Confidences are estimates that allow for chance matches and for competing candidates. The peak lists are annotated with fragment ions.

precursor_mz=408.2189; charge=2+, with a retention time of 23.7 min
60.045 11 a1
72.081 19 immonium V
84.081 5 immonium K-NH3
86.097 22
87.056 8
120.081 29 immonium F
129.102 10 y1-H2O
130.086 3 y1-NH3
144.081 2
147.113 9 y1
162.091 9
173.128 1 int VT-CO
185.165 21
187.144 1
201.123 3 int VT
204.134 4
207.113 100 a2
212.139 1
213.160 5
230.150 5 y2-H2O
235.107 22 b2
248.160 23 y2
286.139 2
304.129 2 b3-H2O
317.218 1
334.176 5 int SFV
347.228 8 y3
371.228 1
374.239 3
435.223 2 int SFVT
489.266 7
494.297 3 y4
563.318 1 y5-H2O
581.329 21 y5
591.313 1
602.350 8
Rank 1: SFSFVTK
Confidence: almost certain
PTMs: none
Molecular formula: C39H58N8O11
Monoisotopic mass: 814.4225 Da
Precursor mass error: +0.9 ppm
Share of listed intensity explained: 74%
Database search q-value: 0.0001
Protein: Large ribosomal subunit protein uL11 (rplK, C7G6S6)
Location: 65-71
Measured neutral mass: 814.423 Da
Order not shown by the fragments: S1-F2

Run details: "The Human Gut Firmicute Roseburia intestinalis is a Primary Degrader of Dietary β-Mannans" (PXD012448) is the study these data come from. Taxonomy: Roseburia intestinalis L1-82. The sample: strain: L1-82; genome: PRJNA30005; medium: YCFA with 0.5% glucose; time: mid-exponential phase. Digest: trypsin. Measured on Q Exactive (HCD).